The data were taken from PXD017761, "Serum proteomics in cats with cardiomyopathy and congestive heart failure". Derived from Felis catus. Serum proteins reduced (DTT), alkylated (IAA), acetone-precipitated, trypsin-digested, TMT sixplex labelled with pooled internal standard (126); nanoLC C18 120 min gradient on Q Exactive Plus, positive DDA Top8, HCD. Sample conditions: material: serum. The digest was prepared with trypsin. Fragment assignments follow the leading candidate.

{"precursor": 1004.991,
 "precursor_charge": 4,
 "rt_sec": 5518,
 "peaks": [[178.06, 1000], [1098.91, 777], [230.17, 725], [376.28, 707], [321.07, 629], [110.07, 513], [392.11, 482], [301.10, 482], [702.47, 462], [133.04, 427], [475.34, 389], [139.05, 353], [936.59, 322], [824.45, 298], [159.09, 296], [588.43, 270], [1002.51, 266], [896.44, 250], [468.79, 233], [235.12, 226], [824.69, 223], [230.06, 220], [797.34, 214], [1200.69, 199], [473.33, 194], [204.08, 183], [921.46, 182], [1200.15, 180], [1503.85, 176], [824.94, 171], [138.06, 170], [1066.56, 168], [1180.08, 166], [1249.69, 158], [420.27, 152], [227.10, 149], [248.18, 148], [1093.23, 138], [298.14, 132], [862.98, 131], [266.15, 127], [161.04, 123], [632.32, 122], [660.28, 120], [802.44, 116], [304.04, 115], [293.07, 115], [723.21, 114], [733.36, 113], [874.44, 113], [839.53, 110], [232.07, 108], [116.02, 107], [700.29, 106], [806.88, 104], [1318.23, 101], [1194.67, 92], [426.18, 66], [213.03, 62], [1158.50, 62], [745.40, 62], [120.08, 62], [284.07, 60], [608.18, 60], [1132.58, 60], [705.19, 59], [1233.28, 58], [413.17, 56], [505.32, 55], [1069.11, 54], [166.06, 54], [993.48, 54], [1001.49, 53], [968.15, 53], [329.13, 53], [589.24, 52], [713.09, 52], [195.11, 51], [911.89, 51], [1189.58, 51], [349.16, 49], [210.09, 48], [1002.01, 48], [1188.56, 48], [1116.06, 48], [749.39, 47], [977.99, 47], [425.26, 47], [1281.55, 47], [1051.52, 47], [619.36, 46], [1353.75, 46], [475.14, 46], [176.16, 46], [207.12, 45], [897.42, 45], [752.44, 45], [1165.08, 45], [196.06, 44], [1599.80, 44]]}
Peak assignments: 110.07 is Imm-H, 120.08 is Imm-F, 133.04 is a1, 195.11 is int. PP, 204.08 is int. C(cam)A-CO, 207.12 is int. PH-CO, 227.10 is int. EP, 230.17 is whole tag, 232.07 is int. C(cam)A, 235.12 is int. PH, 266.15 is int. PPA, 293.07 is a2, 321.07 is b2, 329.13 is int. PAC(cam), 349.16 is int. PHN, 376.28 is y1, 392.11 is b3, 420.27 is y5²⁺, 426.18 is int. PPAC(cam), 468.79 is y6²⁺, 475.14 is b4-H2O, 475.34 is y2, 588.43 is y3, 589.24 is int. PPAC(cam)Y, 608.18 is b5, 660.28 is int. PPAC(cam)YA, 700.29 is int. PAC(cam)YAH, 702.47 is y4, 705.19 is b6-H2O, 713.09 is y14³⁺, 723.21 is b6, 752.44 is y11²⁺, 839.53 is y5, 936.59 is y6, 1066.56 is y23³⁺, 1069.11 is y14²⁺, 1098.91 is y24³⁺, 1194.67 is y8, 1200.15 is y16²⁺, 1249.69 is y17²⁺, 1318.23 is y18²⁺, 1353.75 is y19²⁺, 1503.85 is y11
Suggested sequence: C(cam)C(cam)ATDDPPAC(cam)YAHVFDEFK(tmt)PLVEEPHNLVK(tmt)
Assignment confidence: confident
Explained intensity: 54% | Bonds covered: 18 of 29 | Protein match: Albumin (ALB, P49064) | Position in protein: 384-413 | Species: Felis catus